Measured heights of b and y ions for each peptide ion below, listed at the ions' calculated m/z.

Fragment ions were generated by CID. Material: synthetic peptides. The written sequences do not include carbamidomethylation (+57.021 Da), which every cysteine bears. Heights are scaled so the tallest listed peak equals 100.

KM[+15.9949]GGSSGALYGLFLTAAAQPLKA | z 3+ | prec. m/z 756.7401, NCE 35
218.15(2%) y2,
239.11(1%) b5++,
276.14(1%) b2,
311.14(1%) b7++,
314.19(1%) y6++,
331.23(1%) y3,
333.16(1%) b3,
346.66(1%) b8++,
385.23(1%) y8++,
390.18(1%) b4,
403.20(1%) b9++,
428.29(28%) y4,
435.76(1%) y9++,
477.21(1%) b5,
492.30(1%) y10++,
513.24(1%) b11++,
556.35(10%) y5,
564.24(1%) b6,
569.78(3%) b12++,
622.37(4%) y12++,
627.38(10%) y6,
643.32(7%) b13++,
692.30(2%) b8,
698.42(12%) y7,
699.86(11%) b14++,
732.42(3%) y14++,
750.38(1%) b15++,
769.46(6%) y8,
785.90(13%) b16++,
805.39(2%) b9,
821.42(21%) b17++,
824.48(1%) y16++,
856.94(31%) b18++,
870.50(6%) y9,
896.50(1%) y18++,
920.97(100%) b19++,
940.02(1%) y19++,
968.45(2%) b10,
968.53(2%) y20++,
969.49(4%) b20++,
983.59(2%) y10,
1025.47(1%) b11,
1026.04(63%) b21++,
1070.56(2%) y22++,
1090.08(1%) b22++,
1130.66(1%) y11,
1138.56(2%) b12,
1243.74(1%) y12,
1285.62(1%) b13,
1300.76(1%) y13,
1398.71(1%) b14,
1463.83(1%) y14,
1499.76(1%) b15,
1570.79(1%) b16,
1641.83(1%) b17,
1712.87(1%) b18

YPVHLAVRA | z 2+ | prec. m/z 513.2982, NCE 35
246.16(5%) y2,
249.13(1%) b4++,
261.12(22%) b2,
265.18(1%) y5++,
333.71(68%) y6++,
341.19(1%) b6++,
345.22(10%) y3,
360.19(16%) b3,
383.24(36%) y7++,
390.72(1%) b7++,
416.26(46%) y4,
431.77(100%) y8++,
468.77(48%) b8++,
497.25(22%) b4,
529.35(61%) y5,
610.33(14%) b5,
666.40(98%) y6,
681.37(6%) b6,
765.47(38%) y7,
780.44(6%) b7,
862.53(4%) y8

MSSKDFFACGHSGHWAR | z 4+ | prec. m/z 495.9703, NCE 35
175.12(1%) y1,
190.44(1%) y4+++,
219.08(1%) b2,
238.45(1%) y6+++,
246.16(1%) y2,
275.12(1%) b5++,
284.14(1%) y7+++,
285.15(1%) y4++,
303.15(1%) y8+++,
306.11(1%) b3,
313.66(1%) y5++,
348.65(1%) b6++,
356.49(5%) y9+++,
380.17(5%) y10+++,
422.19(2%) b7++,
423.51(1%) b11+++,
425.71(3%) y7++,
429.19(3%) y11+++,
432.24(3%) y3,
434.21(1%) b4,
454.22(7%) y8++,
457.71(2%) b8++,
471.53(2%) b13+++,
478.22(3%) y12+++,
516.56(1%) y13+++,
517.22(3%) b14+++,
534.23(18%) y9++,
537.72(1%) b9++,
549.23(1%) b5,
559.26(4%) y14+++,
566.23(1%) b10++,
569.75(23%) y10++,
588.27(26%) y15+++,
617.28(100%) y16+++,
626.32(1%) y5,
634.76(1%) b11++,
643.29(5%) y11++,
678.28(1%) b12++,
696.30(2%) b6,
713.35(2%) y6,
716.82(2%) y12++,
774.33(5%) y13++,
775.32(2%) b14++,
843.37(2%) b7,
850.41(1%) y7,
868.36(1%) b15++,
907.43(1%) y8,
914.41(1%) b8,
1074.44(1%) b9,
1131.46(1%) b10,
1138.50(1%) y10,
1412.57(1%) b13

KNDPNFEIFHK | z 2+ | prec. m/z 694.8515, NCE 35
243.15(3%) b2,
284.17(4%) y2,
285.14(6%) b5++,
337.19(3%) y5++,
358.17(26%) b3,
423.19(5%) b7++,
431.24(14%) y3,
455.22(5%) b4,
516.27(22%) y8++,
544.32(12%) y4,
553.27(1%) b9++,
569.27(6%) b5,
573.78(5%) y9++,
621.80(14%) b10++,
630.80(100%) y10++,
673.37(69%) y5,
716.34(4%) b6,
820.44(7%) y6,
845.38(10%) b7,
934.48(4%) y7,
958.46(14%) b8,
1031.53(78%) y8,
1105.53(20%) b9,
1146.56(12%) y9,
1242.59(22%) b10,
1260.60(20%) y10

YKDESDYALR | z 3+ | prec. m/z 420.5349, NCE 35
144.61(1%) y2++,
175.12(11%) y1,
180.12(3%) y3++,
204.10(1%) b3++,
261.66(35%) y4++,
268.62(1%) b4++,
288.20(61%) y2,
292.17(7%) b2,
312.14(10%) b5++,
319.17(10%) y5++,
359.24(100%) y3,
362.68(4%) y6++,
369.65(54%) b6++,
407.19(5%) b3,
427.21(1%) y7++,
451.18(37%) b7++,
484.72(5%) y8++,
486.70(17%) b8++,
522.30(54%) y4,
536.24(6%) b4,
543.24(3%) b9++,
548.77(10%) y9++,
623.27(8%) b5,
637.33(13%) y5,
724.36(2%) y6,
738.29(30%) b6,
901.36(3%) b7,
968.43(1%) y8,
972.39(1%) b8

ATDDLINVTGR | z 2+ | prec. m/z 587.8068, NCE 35
173.09(2%) b2,
175.12(3%) y1,
232.14(25%) y2,
288.12(2%) b3,
330.20(1%) y6++,
333.19(43%) y3,
403.15(10%) b4,
432.26(22%) y4,
444.25(1%) y8++,
516.23(39%) b5,
546.30(100%) y5,
552.29(8%) y10++,
629.31(42%) b6,
659.38(75%) y6,
743.36(8%) b7,
772.47(14%) y7,
842.43(22%) b8,
887.49(9%) y8,
943.47(26%) b9,
1000.49(3%) b10,
1002.52(19%) y9,
1103.57(1%) y10

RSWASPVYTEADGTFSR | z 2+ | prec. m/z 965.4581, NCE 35
409.22(1%) y3,
430.22(1%) b3,
474.24(1%) b8++,
492.23(1%) y9++,
501.26(2%) b4,
510.27(1%) y4,
524.76(1%) b9++,
567.29(90%) y5,
573.76(1%) y10++,
588.29(4%) b5,
589.29(2%) b10++,
623.29(1%) y11++,
624.80(1%) b11++,
682.32(2%) y6,
682.32(2%) b12++,
685.34(1%) b6,
710.83(1%) b13++,
715.33(1%) y13++,
753.35(13%) y7,
761.35(1%) b14++,
784.41(4%) b7,
834.89(1%) b15++,
843.89(1%) y15++,
878.40(1%) b16++,
882.40(2%) y8,
887.41(1%) y16++,
947.47(20%) b8,
983.44(2%) y9,
1048.52(3%) b9,
1146.51(3%) y10,
1177.56(16%) b10,
1245.57(1%) y11,
1248.60(4%) b11,
1342.63(8%) y12,
1363.63(100%) b12,
1420.65(2%) b13,
1429.66(4%) y13,
1500.70(2%) y14,
1521.70(2%) b14,
1668.77(1%) b15,
1686.78(3%) y15,
1755.80(2%) b16,
1773.81(4%) y16

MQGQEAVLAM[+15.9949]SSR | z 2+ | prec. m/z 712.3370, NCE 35
260.11(10%) b2,
262.15(3%) y2,
317.13(2%) b3,
340.67(1%) y6++,
349.18(10%) y3,
390.21(1%) y7++,
425.73(1%) y8++,
445.19(7%) b4,
490.25(1%) y9++,
496.22(25%) y4,
554.28(1%) y10++,
567.26(58%) y5,
574.23(12%) b5,
582.79(2%) y11++,
645.27(10%) b6,
646.82(8%) y12++,
680.34(100%) y6,
744.33(22%) b7,
779.41(34%) y7,
850.45(36%) y8,
857.42(20%) b8,
928.46(11%) b9,
979.49(28%) y9,
1075.49(10%) b10,
1107.55(6%) y10,
1162.52(3%) b11,
1164.57(54%) y11,
1249.56(1%) b12,
1292.63(1%) y12

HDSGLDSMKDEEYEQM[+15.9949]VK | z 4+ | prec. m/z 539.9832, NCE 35
197.11(1%) y3++,
199.08(2%) b4++,
246.18(3%) y2,
253.09(1%) b2,
255.62(1%) b5++,
261.14(2%) y4++,
313.13(4%) b6++,
324.48(1%) b9+++,
325.66(6%) y5++,
340.13(1%) b3,
356.65(4%) b7++,
362.82(1%) b10+++,
393.22(8%) y3,
397.15(4%) b4,
407.19(29%) y6++,
448.85(9%) b12+++,
482.55(4%) y11+++,
486.22(2%) b9++,
503.21(10%) b13+++,
510.23(11%) b5,
511.56(6%) y12+++,
521.28(36%) y4,
546.22(2%) b14+++,
549.90(2%) y13+++,
587.60(2%) y14+++,
593.75(2%) y9++,
608.25(11%) b11++,
625.26(7%) b6,
635.61(2%) y16+++,
650.32(27%) y5,
657.80(3%) y10++,
670.94(12%) b17+++,
672.77(100%) b12++,
673.96(26%) y17+++,
712.29(5%) b7,
723.32(6%) y11++,
754.30(30%) b13++,
766.83(5%) y12++,
813.38(9%) y6,
818.83(3%) b14++,
824.35(6%) y13++,
843.33(4%) b8,
882.85(1%) b15++,
909.40(1%) y15++,
942.42(1%) y7,
956.37(5%) b16++,
971.43(1%) b9,
1010.43(1%) y17++

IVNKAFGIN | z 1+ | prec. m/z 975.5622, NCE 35
327.20(1%) b3,
455.30(6%) b4,
521.27(1%) y5,
526.33(13%) b5,
649.37(4%) y6,
673.40(17%) b6,
730.42(10%) b7,
763.41(5%) y7,
843.51(100%) b8,
862.48(1%) y8

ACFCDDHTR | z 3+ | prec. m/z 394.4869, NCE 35
175.12(1%) y1,
207.12(1%) y3++,
232.08(16%) b2,
264.63(12%) y4++,
276.17(2%) y2,
322.14(1%) y5++,
379.14(3%) b3,
402.16(5%) y6++,
413.23(2%) y3,
453.65(1%) b7++,
475.69(100%) y7++,
528.25(2%) y4,
539.17(1%) b4,
555.71(19%) y8++,
643.28(4%) y5,
654.20(2%) b5,
769.23(1%) b6,
803.31(1%) y6

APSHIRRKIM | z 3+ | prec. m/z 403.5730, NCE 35
150.06(1%) y1,
169.10(4%) b2,
196.12(1%) y3++,
197.10(1%) b4++,
256.13(1%) b3,
263.14(1%) y2,
274.17(1%) y4++,
331.69(5%) b6++,
352.22(2%) y5++,
391.24(14%) y3,
393.19(4%) b4,
408.77(1%) y6++,
473.79(2%) b8++,
477.29(16%) y7++,
506.27(2%) b5,
520.81(100%) y8++,
530.33(7%) b9++,
547.34(1%) y4,
569.34(88%) y9++,
662.37(1%) b6,
703.44(1%) y5,
816.52(1%) y6,
946.57(1%) b8

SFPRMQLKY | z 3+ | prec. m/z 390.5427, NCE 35
182.08(1%) y1,
212.13(1%) y3++,
235.11(11%) b2,
244.63(1%) b4++,
276.16(1%) y4++,
310.15(1%) b5++,
310.18(1%) y2,
332.16(1%) b3,
341.68(1%) y5++,
374.18(1%) b6++,
419.73(1%) y6++,
423.26(1%) y3,
430.73(1%) b7++,
468.26(100%) y7++,
488.26(1%) b4,
541.79(1%) y8++,
551.32(1%) y4,
619.30(1%) b5,
682.36(1%) y5,
747.36(1%) b6,
860.44(1%) b7,
935.51(1%) y7